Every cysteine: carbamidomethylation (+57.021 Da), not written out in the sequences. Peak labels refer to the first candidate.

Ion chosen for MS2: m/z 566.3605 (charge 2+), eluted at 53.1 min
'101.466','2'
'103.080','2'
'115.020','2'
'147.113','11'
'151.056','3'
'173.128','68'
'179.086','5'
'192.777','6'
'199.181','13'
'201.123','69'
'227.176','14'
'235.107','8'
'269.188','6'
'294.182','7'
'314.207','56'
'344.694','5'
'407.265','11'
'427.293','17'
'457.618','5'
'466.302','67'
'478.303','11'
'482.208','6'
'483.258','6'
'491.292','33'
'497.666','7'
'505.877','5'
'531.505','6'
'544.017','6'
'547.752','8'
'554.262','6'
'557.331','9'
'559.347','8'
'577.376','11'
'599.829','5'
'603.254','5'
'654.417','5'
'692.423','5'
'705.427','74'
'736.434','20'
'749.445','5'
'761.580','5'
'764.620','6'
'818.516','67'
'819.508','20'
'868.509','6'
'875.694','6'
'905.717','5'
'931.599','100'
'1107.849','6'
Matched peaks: [(147.11, "y(1)"), (294.18, "y(2)"), (407.27, "y(3)"), (478.30, "y(4)"), (577.38, "y(5)"), (705.43, "y(6)"), (818.52, "y(7)"), (931.60, "y(8)"), (466.30, "y(8)(2+)"), (201.12, "b(2)"), (314.21, "b(3)"), (427.29, "b(4)"), (654.42, "b(6)"), (173.13, "a(2)"), (199.18, "internal-IL-CO"), (227.18, "internal-IL")]
Candidate: SILIQVALFK [99%]
Modified residues: none; Elemental formula: C55H94N12O13; Calculated monoisotopic mass: 1130.7063 Da; Precursor error: +0.1 ppm; Intensity explained: 71%; Observed mass: 1130.706 Da

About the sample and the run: Sample details: run type: standard. Peptides were fragmented with HCD. Source: synthetic peptides.